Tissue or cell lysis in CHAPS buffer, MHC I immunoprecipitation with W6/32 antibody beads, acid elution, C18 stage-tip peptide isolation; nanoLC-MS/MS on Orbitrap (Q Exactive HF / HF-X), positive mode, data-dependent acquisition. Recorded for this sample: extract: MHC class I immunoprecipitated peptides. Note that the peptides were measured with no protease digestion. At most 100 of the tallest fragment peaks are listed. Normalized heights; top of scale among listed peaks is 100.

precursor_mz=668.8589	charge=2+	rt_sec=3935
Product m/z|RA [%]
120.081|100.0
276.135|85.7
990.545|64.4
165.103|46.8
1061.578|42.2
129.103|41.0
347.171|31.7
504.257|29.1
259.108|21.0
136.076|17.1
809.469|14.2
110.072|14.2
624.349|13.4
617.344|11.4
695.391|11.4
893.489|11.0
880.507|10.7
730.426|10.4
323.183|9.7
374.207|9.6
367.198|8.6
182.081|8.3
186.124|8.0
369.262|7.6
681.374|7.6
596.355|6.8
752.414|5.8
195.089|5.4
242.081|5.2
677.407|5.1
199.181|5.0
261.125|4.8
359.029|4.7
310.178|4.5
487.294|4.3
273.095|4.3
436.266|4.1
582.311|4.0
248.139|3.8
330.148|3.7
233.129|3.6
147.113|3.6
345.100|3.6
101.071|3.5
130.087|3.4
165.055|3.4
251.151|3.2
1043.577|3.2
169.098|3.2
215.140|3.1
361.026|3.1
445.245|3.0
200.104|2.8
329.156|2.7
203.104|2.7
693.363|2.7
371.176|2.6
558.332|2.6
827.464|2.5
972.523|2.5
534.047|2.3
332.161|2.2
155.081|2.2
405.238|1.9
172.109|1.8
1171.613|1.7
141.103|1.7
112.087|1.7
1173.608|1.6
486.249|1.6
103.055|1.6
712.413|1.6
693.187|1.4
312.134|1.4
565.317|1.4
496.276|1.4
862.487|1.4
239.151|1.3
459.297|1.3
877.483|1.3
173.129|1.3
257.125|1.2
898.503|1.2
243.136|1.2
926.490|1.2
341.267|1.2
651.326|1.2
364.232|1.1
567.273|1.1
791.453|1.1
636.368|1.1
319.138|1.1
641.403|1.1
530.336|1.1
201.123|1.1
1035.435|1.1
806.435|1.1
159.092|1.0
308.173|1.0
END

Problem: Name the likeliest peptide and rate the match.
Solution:
1. FQAPYLLHGKY (0.99)

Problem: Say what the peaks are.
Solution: 101.071 is Imm-Q | 110.072 is Imm-H | 120.081 is Imm-F | 136.076 is Imm-Y | 141.103 is AP-CO internal | 169.098 is AP internal | 172.109 is QA-CO internal | 182.081 is y_1 | 186.124 is GK internal | 195.089 is HG internal | 200.104 is QA internal | 233.129 is PY-CO internal | 248.139 is a_2 | 251.151 is LH internal | 259.108 is b_2-NH3 | 261.125 is PY internal | 276.135 is b_2 | 308.173 is LHG internal | 310.178 is y_2 | 323.183 is HGK internal | 330.148 is b_3-NH3 | 332.161 is APY internal | 347.171 is b_3 | 364.232 is LLH internal | 367.198 is y_3 | 374.207 is PYL internal | 436.266 is LHGK internal | 445.245 is APYL internal | 486.249 is y_4-H2O | 487.294 is PYLL internal | 504.257 is y_4 | 617.344 is y_5 | 624.349 is PYLLH internal | 681.374 is PYLLHG internal | 730.426 is y_6 | 893.489 is y_7 | 990.545 is y_8 | 1061.578 is y_9

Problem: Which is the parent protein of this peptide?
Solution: MICOS complex subunit MIC10 (MICOS10, Q5TGZ0), residues 62 to 72.